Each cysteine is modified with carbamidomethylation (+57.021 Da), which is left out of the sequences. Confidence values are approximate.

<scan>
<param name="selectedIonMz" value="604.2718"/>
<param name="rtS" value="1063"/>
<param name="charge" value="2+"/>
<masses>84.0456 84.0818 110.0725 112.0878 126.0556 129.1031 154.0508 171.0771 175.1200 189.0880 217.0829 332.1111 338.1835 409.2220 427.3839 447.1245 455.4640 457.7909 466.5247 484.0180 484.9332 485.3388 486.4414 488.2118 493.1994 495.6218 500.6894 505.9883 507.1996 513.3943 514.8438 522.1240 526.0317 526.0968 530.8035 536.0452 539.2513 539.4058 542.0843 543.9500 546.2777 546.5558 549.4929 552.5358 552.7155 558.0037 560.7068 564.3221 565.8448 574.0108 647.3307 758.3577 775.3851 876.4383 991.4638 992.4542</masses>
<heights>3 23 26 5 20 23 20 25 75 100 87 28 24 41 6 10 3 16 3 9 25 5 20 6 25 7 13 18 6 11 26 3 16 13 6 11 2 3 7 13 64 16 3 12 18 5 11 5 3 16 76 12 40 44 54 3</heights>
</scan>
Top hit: SEDTQTHAYR
Conf.: near certain, 99%
Monoisotopic mass: 1206.5265 Da
Error: +2.1 ppm
Explained intensity: 58%
Bonds covered: 8 of 9
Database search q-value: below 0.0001
Measured neutral mass: 1206.529 Da
Peak labels:
| m/z | ion |
|---|---|
| 175.1200 | y(1) |
| 338.1835 | y(2) |
| 409.2220 | y(3) |
| 546.2777 | y(4) |
| 647.3307 | y(5) |
| 775.3851 | y(6) |
| 876.4383 | y(7) |
| 991.4638 | y(8) |
| 217.0829 | b(2) |
| 332.1111 | b(3) |
| 758.3577 | y(6)-17 |
| 189.0880 | a(2) |
| 84.0456 | Imm-E-18 |
| 110.0725 | Imm-H |
| 112.0878 | Imm-R-17 |

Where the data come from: In terms of species, the sample is from Arabidopsis thaliana. The sample: strain: Col-0; material: roots; treatment: naphthyl acetic acid; dose: 5 µM; time: 3 days after treatment (17 days growth); medium: 0.3x Murashige and Skoog, 1% sucrose, liquid; extract: anti-GFP co-immunoprecipitation of crosslinked microsomes. Digestion protease: trypsin. Mass spectrometer used: Q Exactive.